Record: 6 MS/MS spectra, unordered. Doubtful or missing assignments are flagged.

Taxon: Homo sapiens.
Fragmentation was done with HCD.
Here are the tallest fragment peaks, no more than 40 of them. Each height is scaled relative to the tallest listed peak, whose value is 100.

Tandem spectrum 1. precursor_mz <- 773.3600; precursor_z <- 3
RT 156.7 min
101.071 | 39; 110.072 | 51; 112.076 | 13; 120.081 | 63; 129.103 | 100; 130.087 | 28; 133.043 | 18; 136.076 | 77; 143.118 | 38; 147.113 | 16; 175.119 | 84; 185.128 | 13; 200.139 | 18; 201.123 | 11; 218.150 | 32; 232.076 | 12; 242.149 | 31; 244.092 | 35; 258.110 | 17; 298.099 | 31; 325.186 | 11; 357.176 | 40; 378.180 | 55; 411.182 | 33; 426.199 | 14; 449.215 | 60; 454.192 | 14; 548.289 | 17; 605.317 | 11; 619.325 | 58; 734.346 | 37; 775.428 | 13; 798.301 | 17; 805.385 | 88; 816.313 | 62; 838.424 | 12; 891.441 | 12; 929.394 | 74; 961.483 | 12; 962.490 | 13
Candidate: C[Carbamidomethyl]HLSC[Carbamidomethyl]SALLQ[Deamidated]DNIADAVAC[Carbamidomethyl]AK
Reliability: weak
Other possibilities: C[Carbamidomethyl]HLSC[Carbamidomethyl]SALLQDN[Deamidated]IADAVAC[Carbamidomethyl]AK (very weak); C[Carbamidomethyl]HLSC[Carbamidomethyl]SALLQDNIADAVAC[Carbamidomethyl]AK at M+1 (very weak)
From protein: Lysozyme C (LYZ, P61626)
Residues: 95-115
Fragment annotation (first sequence):
101.071 | 39 unknown; 110.072 | 51 H immonium; 112.076 | 13 unknown; 120.081 | 63 unknown; 129.103 | 100 y1-H2O; 130.087 | 28 y1-NH3; 133.043 | 18 a1; 136.076 | 77 unknown; 143.118 | 38 unknown; 147.113 | 16 y1; 175.119 | 84 unknown; 185.128 | 13 AL internal; 200.139 | 18 y2-H2O; 201.123 | 11 y2-NH3; 218.150 | 32 y2; 232.076 | 12 AC[Carbamidomethyl] internal; 242.149 | 31 AVA internal; 244.092 | 35 unknown; 258.110 | 17 ADA internal; 298.099 | 31 b2; 325.186 | 11 unknown; 357.176 | 40 ADAV internal; 378.180 | 55 y3; 411.182 | 33 b3; 426.199 | 14 unknown; 449.215 | 60 y4; 454.192 | 14 unknown; 548.289 | 17 y5; 605.317 | 11 unknown; 619.325 | 58 y6; 734.346 | 37 y7; 775.428 | 13 unknown; 798.301 | 17 b7-H2O; 805.385 | 88 y8; 816.313 | 62 b7; 838.424 | 12 unknown; 891.441 | 12 unknown; 929.394 | 74 b8; 961.483 | 12 unknown; 962.490 | 13 unknown

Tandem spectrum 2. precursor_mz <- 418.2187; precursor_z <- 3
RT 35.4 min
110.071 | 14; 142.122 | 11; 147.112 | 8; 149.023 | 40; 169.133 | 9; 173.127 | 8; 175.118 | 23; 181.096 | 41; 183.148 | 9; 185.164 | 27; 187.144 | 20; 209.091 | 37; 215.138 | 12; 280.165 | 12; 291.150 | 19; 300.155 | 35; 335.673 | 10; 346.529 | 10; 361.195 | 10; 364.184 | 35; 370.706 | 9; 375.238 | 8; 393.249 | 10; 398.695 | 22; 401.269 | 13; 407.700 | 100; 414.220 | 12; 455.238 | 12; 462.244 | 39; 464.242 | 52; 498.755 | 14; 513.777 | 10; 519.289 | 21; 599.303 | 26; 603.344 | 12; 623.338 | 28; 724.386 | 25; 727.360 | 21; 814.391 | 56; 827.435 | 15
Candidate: EPVLSGAHTWR
Reliability: very strong
Matched intensity: 58%
From protein: Bombesin receptor-activated protein C6orf89 (C6orf89, Q6UWU4)
Residues: 88-98
Fragment annotation:
110.071 | 14 H immonium; 142.122 | 11 unknown; 147.112 | 8 unknown; 149.023 | 40 unknown; 169.133 | 9 unknown; 173.127 | 8 unknown; 175.118 | 23 y1; 181.096 | 41 unknown; 183.148 | 9 unknown; 185.164 | 27 unknown; 187.144 | 20 unknown; 209.091 | 37 b2-H2O; 215.138 | 12 unknown; 280.165 | 12 unknown; 291.150 | 19 y4-H2O^2; 300.155 | 35 y4^2; 335.673 | 10 y5^2; 346.529 | 10 unknown; 361.195 | 10 y2; 364.184 | 35 y6^2; 370.706 | 9 unknown; 375.238 | 8 unknown; 393.249 | 10 unknown; 398.695 | 22 y7-H2O^2; 401.269 | 13 unknown; 407.700 | 100 y7^2; 414.220 | 12 unknown; 455.238 | 12 y8-H2O^2; 462.244 | 39 y3; 464.242 | 52 y8^2; 498.755 | 14 unknown; 513.777 | 10 y9^2; 519.289 | 21 unknown; 599.303 | 26 y4; 603.344 | 12 unknown; 623.338 | 28 unknown; 724.386 | 25 unknown; 727.360 | 21 y6; 814.391 | 56 y7; 827.435 | 15 unknown

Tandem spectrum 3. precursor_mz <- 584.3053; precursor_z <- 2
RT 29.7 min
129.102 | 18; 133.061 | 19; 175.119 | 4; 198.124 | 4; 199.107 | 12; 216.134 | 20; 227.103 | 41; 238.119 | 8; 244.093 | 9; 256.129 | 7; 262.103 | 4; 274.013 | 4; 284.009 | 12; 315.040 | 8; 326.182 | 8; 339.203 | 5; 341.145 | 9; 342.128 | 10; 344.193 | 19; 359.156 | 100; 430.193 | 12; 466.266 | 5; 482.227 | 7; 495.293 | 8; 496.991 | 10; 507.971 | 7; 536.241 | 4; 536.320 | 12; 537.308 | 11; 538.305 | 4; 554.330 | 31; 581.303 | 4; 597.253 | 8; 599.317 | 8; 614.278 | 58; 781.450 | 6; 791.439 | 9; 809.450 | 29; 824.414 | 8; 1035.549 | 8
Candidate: SKQPLPSAPEN
Reliability: very strong
Matched intensity: 83%
From protein: Aurora kinase A (AURKA, O14965)
Residues: 98-108
Fragment annotation:
129.102 | 18 unknown; 133.061 | 19 y1; 175.119 | 4 unknown; 198.124 | 4 b2-H2O; 199.107 | 12 b2-NH3; 216.134 | 20 b2; 227.103 | 41 PE internal; 238.119 | 8 PSA-H2O internal; 244.093 | 9 y2-H2O; 256.129 | 7 PSA internal; 262.103 | 4 y2; 274.013 | 4 unknown; 284.009 | 12 unknown; 315.040 | 8 unknown; 326.182 | 8 b3-H2O; 339.203 | 5 QPL internal; 341.145 | 9 y3-H2O; 342.128 | 10 y3-NH3; 344.193 | 19 b3; 359.156 | 100 y3; 430.193 | 12 y4; 466.266 | 5 PLPSA internal; 482.227 | 7 PSAPE internal; 495.293 | 8 unknown; 496.991 | 10 unknown; 507.971 | 7 unknown; 536.241 | 4 unknown; 536.320 | 12 b5-H2O; 537.308 | 11 b5-NH3; 538.305 | 4 unknown; 554.330 | 31 b5; 581.303 | 4 unknown; 597.253 | 8 y6-NH3; 599.317 | 8 unknown; 614.278 | 58 y6; 781.450 | 6 unknown; 791.439 | 9 b8-H2O; 809.450 | 29 b8; 824.414 | 8 y8; 1035.549 | 8 b10

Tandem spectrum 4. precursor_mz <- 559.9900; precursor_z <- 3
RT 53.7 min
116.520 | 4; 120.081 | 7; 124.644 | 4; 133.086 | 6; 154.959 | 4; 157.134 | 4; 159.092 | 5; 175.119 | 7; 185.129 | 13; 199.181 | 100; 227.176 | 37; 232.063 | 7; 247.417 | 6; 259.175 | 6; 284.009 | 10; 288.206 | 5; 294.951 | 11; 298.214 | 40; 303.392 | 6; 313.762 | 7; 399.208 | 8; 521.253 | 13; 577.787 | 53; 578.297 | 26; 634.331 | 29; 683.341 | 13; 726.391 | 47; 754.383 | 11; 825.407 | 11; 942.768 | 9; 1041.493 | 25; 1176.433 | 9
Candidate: LIALLLDTAAHFSHR
Reliability: very strong
Matched intensity: 77%
From protein: ATPase SWSAP1 (SWSAP1, Q6NVH7)
Residues: 114-128
Fragment annotation:
116.520 | 4 unknown; 120.081 | 7 F immonium; 124.644 | 4 unknown; 133.086 | 6 unknown; 154.959 | 4 unknown; 157.134 | 4 IA-CO internal; 159.092 | 5 unknown; 175.119 | 7 y1; 185.129 | 13 IA internal; 199.181 | 100 a2; 227.176 | 37 b2; 232.063 | 7 unknown; 247.417 | 6 unknown; 259.175 | 6 unknown; 284.009 | 10 unknown; 288.206 | 5 unknown; 294.951 | 11 unknown; 298.214 | 40 b3; 303.392 | 6 unknown; 313.762 | 7 unknown; 399.208 | 8 y3; 521.253 | 13 y9^2; 577.787 | 53 y10^2; 578.297 | 26 unknown; 634.331 | 29 y11^2; 683.341 | 13 y5; 726.391 | 47 y13^2; 754.383 | 11 y6; 825.407 | 11 y7; 942.768 | 9 unknown; 1041.493 | 25 y9; 1176.433 | 9 unknown

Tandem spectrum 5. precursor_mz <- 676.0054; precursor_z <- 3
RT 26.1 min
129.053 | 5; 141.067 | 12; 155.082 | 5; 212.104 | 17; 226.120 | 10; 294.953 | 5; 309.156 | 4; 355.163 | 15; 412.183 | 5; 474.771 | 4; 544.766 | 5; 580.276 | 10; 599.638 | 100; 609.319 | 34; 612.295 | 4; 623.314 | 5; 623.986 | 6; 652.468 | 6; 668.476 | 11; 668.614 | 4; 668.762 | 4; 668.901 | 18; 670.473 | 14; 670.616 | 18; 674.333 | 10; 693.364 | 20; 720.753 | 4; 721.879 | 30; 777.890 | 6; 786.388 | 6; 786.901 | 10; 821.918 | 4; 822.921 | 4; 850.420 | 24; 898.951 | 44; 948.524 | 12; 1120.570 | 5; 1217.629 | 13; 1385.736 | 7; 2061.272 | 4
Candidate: GTAPGAEGPAPGDSQAVRPYK
Reliability: strong
Matched intensity: 73%
From protein: Zinc finger protein 444 (ZNF444, Q8N0Y2)
Residues: 137-157
Fragment annotation:
129.053 | 5 unknown; 141.067 | 12 b2-H2O; 155.082 | 5 PG internal; 212.104 | 17 b3-H2O; 226.120 | 10 APG internal; 294.953 | 5 unknown; 309.156 | 4 b4-H2O; 355.163 | 15 PGAE internal; 412.183 | 5 PGAEG internal; 474.771 | 4 y8^2; 544.766 | 5 unknown; 580.276 | 10 unknown; 599.638 | 100 y18^3; 609.319 | 34 y11^2; 612.295 | 4 unknown; 623.314 | 5 y19^3; 623.986 | 6 unknown; 652.468 | 6 unknown; 668.476 | 11 unknown; 668.614 | 4 unknown; 668.762 | 4 unknown; 668.901 | 18 unknown; 670.473 | 14 unknown; 670.616 | 18 unknown; 674.333 | 10 unknown; 693.364 | 20 y13^2; 720.753 | 4 unknown; 721.879 | 30 y14^2; 777.890 | 6 y15-NH3^2; 786.388 | 6 y15^2; 786.901 | 10 unknown; 821.918 | 4 y16^2; 822.921 | 4 unknown; 850.420 | 24 y17^2; 898.951 | 44 y18^2; 948.524 | 12 y8; 1120.570 | 5 y10; 1217.629 | 13 y11; 1385.736 | 7 y13; 2061.272 | 4 unknown

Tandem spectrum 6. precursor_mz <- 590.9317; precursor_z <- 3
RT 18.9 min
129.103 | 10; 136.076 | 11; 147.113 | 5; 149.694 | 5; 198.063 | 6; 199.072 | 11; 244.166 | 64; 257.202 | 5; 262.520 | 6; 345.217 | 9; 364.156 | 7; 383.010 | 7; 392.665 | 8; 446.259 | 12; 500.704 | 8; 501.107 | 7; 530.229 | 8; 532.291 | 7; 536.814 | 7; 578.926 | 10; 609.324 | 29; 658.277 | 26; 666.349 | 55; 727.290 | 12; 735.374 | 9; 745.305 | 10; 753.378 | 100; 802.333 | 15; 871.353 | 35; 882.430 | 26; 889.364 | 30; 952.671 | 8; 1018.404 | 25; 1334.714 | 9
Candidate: KGADNDGSGSESGYTTPK
Reliability: very strong
Matched intensity: 84%
From protein: FMR1-interacting protein NUFIP2 (NUFIP2, Q7Z417)
Residues: 205-222
Fragment annotation:
129.103 | 10 y1-H2O; 136.076 | 11 Y immonium; 147.113 | 5 y1; 149.694 | 5 unknown; 198.063 | 6 unknown; 199.072 | 11 unknown; 244.166 | 64 y2; 257.202 | 5 unknown; 262.520 | 6 unknown; 345.217 | 9 y3; 364.156 | 7 b8-H2O^2; 383.010 | 7 unknown; 392.665 | 8 b9-H2O^2; 446.259 | 12 y4; 500.704 | 8 b11-H2O^2; 501.107 | 7 unknown; 530.229 | 8 unknown; 532.291 | 7 unknown; 536.814 | 7 unknown; 578.926 | 10 unknown; 609.324 | 29 y5; 658.277 | 26 b7; 666.349 | 55 y6; 727.290 | 12 b8-H2O; 735.374 | 9 y7-H2O; 745.305 | 10 b8; 753.378 | 100 y7; 802.333 | 15 b9; 871.353 | 35 b10-H2O; 882.430 | 26 y8; 889.364 | 30 b10; 952.671 | 8 unknown; 1018.404 | 25 b11; 1334.714 | 9 unknown